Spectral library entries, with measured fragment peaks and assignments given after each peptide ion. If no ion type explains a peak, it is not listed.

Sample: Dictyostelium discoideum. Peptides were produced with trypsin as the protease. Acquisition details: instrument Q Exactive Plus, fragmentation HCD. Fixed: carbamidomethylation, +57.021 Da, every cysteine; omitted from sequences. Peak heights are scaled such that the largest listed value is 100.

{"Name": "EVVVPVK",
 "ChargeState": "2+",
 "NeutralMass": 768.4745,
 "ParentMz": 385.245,
 "mass": [343.234, 541.371, 169.134, 442.303, 310.176, 147.113, 201.124, 197.129, 171.149, 246.182, 409.245, 130.087, 129.103, 211.108, 199.144, 229.118, 271.190, 325.225, 296.197],
 "relInt": [100.0, 25.3, 25.2, 21.5, 21.3, 21.1, 20.9, 16.2, 11.8, 10.1, 9.6, 8.9, 8.5, 7.0, 6.5, 4.6, 3.6, 3.1, 1.9],
 "ion": ["y(3)", "y(5)", "int. VP-CO", "y(4)", "b(3)-H2O", "y(1)", "a(2)", "int. VP", "int. VV-CO", "y(2)", "b(4)-H2O", "y(1)-NH3", "y(1)-H2O", "b(2)-H2O", "int. VV", "b(2)", "y(5) 2+", "y(3)-H2O", "int. VVP"]}
Reliability: very high, 99%

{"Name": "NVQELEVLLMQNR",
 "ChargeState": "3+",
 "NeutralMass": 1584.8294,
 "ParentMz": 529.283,
 "mass": [548.261, 661.345, 417.220, 812.417, 774.429, 186.124, 713.347, 925.501, 175.118, 258.108, 214.118, 471.221, 584.306, 795.389, 289.163, 199.180, 531.235, 696.323, 873.506, 342.176, 243.133, 331.176, 272.135, 228.135, 274.634, 357.179, 387.718, 227.175, 371.194, 400.194, 677.862, 158.092, 644.323, 908.473],
 "relInt": [100.0, 82.8, 33.4, 30.9, 30.9, 25.7, 24.8, 17.1, 15.1, 14.6, 14.0, 11.7, 9.8, 8.4, 5.6, 5.6, 5.6, 5.3, 4.9, 4.8, 4.6, 4.4, 4.1, 3.9, 3.8, 3.6, 3.6, 3.3, 3.3, 3.3, 3.1, 3.0, 2.9, 2.8],
 "ion": ["y(4)", "y(5)", "y(3)", "b(7)", "y(6)", "a(2)", "b(6)", "b(8)", "y(1)", "int. QE", "b(2)", "b(4)", "b(5)", "b(7)-NH3", "y(2)", "int. LL-CO", "y(4)-NH3", "b(6)-NH3", "y(7)", "b(3)", "int. EL", "y(5) 2+", "y(2)-NH3", "int. VQ", "y(4) 2+", "int. VQE", "y(6) 2+", "int. LL", "int. QEL", "y(3)-NH3", "y(11)-H2O 2+", "y(1)-NH3", "y(5)-NH3", "b(8)-NH3"]}
Reliability: very high, 99%

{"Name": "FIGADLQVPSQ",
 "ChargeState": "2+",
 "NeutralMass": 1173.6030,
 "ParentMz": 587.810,
 "mass": [331.161, 147.076, 234.106, 844.455, 233.165, 130.050, 430.233, 169.134, 261.158, 313.150, 357.177, 185.092, 318.183, 217.081, 244.092, 578.806, 745.392, 197.129, 216.098, 242.150, 826.451, 157.097, 228.135, 504.243],
 "relInt": [100.0, 34.4, 29.1, 24.1, 19.3, 17.8, 14.5, 14.2, 11.7, 11.2, 11.2, 9.8, 9.4, 8.9, 8.7, 8.5, 8.1, 7.1, 7.1, 6.9, 6.9, 3.8, 3.4, 3.3],
 "ion": ["y(3)", "y(1)", "y(2)", "b(8)", "a(2)", "y(1)-NH3", "y(4)", "int. VP-CO", "b(2)", "y(3)-H2O", "int. DLQ", "int. PS", "b(3)", "y(2)-NH3", "int. GAD", "p-H2O 2+", "b(7)", "int. VP", "y(2)-H2O", "int. LQ", "b(8)-H2O", "int. PS-CO", "int. QV", "b(5)"]}
Reliability: very high, 99%

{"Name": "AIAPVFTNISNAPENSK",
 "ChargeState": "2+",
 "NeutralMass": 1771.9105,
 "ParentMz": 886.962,
 "mass": [574.283, 759.383, 169.133, 846.397, 197.129, 185.129, 157.134, 794.901, 1174.576, 645.327, 1073.526, 1322.644, 348.189, 1321.635, 1199.641, 1517.771, 878.448, 344.197, 341.147, 129.102, 750.872, 234.145, 169.098, 557.263, 256.166, 877.964, 141.101, 559.288, 228.133, 268.166, 227.101, 452.286, 249.126, 130.086],
 "relInt": [100.0, 97.5, 54.9, 48.3, 44.7, 42.0, 39.4, 31.7, 27.7, 26.1, 23.4, 21.4, 19.8, 19.3, 18.2, 17.9, 17.1, 16.7, 10.3, 9.4, 9.1, 8.8, 8.7, 6.9, 6.9, 6.0, 6.0, 5.7, 5.6, 5.1, 5.0, 4.1, 3.8, 3.8],
 "ion": ["y(5)", "y(14) 2+", "int. PV-CO", "y(8)", "int. PV", "b(2)", "a(2)", "y(15) 2+", "y(11)", "y(6)", "y(10)", "y(12) iso1", "y(3)", "y(12)", "b(12)", "y(14)", "p-NH3 2+", "int. PVF", "int. PEN", "y(1)-H2O", "y(14)-NH3 2+", "y(2)", "int. AP", "y(5)-NH3", "b(3)", "p-H2O 2+", "int. AP-CO", "int. PVFTN", "int. NI", "int. APV", "int. PE", "b(5)", "int. FT", "y(1)-NH3"]}
Reliability: very high, 99%